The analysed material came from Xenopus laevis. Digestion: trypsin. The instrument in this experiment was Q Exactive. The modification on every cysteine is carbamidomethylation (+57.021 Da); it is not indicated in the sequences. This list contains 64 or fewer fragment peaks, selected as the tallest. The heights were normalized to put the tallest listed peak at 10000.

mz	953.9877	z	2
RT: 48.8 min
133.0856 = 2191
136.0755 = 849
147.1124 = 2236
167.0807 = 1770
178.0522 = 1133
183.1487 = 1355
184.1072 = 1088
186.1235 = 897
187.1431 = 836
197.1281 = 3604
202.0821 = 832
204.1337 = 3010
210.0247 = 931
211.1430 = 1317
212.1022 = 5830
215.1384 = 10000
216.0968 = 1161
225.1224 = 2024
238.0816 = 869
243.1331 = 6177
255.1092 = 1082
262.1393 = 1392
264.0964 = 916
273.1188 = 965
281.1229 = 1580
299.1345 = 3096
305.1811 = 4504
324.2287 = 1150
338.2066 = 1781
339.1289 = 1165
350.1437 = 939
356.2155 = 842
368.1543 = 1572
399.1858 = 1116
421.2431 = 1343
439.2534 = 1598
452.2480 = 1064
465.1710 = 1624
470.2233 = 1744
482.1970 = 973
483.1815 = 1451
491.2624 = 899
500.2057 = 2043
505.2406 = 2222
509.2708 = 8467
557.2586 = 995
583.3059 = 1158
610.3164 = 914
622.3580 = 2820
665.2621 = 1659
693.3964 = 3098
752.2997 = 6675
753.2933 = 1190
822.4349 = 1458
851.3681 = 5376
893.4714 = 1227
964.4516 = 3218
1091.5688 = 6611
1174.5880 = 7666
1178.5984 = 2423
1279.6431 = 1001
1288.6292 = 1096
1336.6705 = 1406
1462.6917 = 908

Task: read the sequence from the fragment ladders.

Precursor record: m/z 953.9877 | charge 2+ | neutral mass 1905.961 Da.

From the C-terminus, the y series, with water plus one proton (19.018) as its origin:
y1 147.1124: +128.0946 = K
y2 204.1337: +57.0213 = G
y3 305.1811: +101.0474 = T
y4 452.2480: +147.0669 = F
y5 509.2708: +57.0228 = G
y6 622.3580: +113.0872 = L/I
y7 693.3964: +71.0384 = A
y8 822.4349: +129.0385 = E
y9 893.4714: +71.0365 = A
y11 1091.5688: +198.0974 = tentatively P + T, order unknown
y12 1178.5984: +87.0296 = S
y13 1279.6431: +101.0447 = T
y14 1336.6705: +57.0274 = G
The gap from the last y ion to the whole peptide (MH+) is 570.30, which corresponds to an unread stretch

b ladder, read from the N-terminal end, beginning with a proton (1.007):
b2 243.1331: +242.1258 = tentatively E + L/I, or K + N, order unknown
b3 356.2155: +113.0824 = L/I

From b 356.2155, y 1336.6705 and the neutral mass: 215.09 = tentatively N + T, or Q + S, order unknown

From these steps alone: (242.1258 Da)L(215.09 Da)GTS(198.0974 Da)AEALGFTGK. Leu and Ile weigh the same, so both are written L.

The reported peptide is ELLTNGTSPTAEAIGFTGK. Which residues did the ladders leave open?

EL accounts for the 242.1258 gap (calc. 242.127).
TN accounts for the 215.09 gap (calc. 215.091).
PT accounts for the 198.0974 gap (calc. 198.100).
The whole peptide comes to 1905.968 Da, against 1905.961 measured.

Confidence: confident, 99%
Matched peaks: y1 at 147.1124, y2-H2O at 186.1235, y2 at 204.1337, a2 at 215.1384, TN internal at 216.0968, b2-H2O at 225.1224, b2 at 243.1331, TNG-H2O internal at 255.1092, TNG internal at 273.1188, y3 at 305.1811, b3-H2O at 338.2066, b3 at 356.2155, PTAE internal at 399.1858, b4-H2O at 439.2534, y4 at 452.2480, PTAEA internal at 470.2233, y5-H2O at 491.2624, y5 at 509.2708, PTAEAI internal at 583.3059, b6-H2O at 610.3164, y6 at 622.3580, y7 at 693.3964, y8 at 822.4349, y9 at 893.4714, y11 at 1091.5688, y12 at 1178.5984, y13 at 1279.6431, y14 at 1336.6705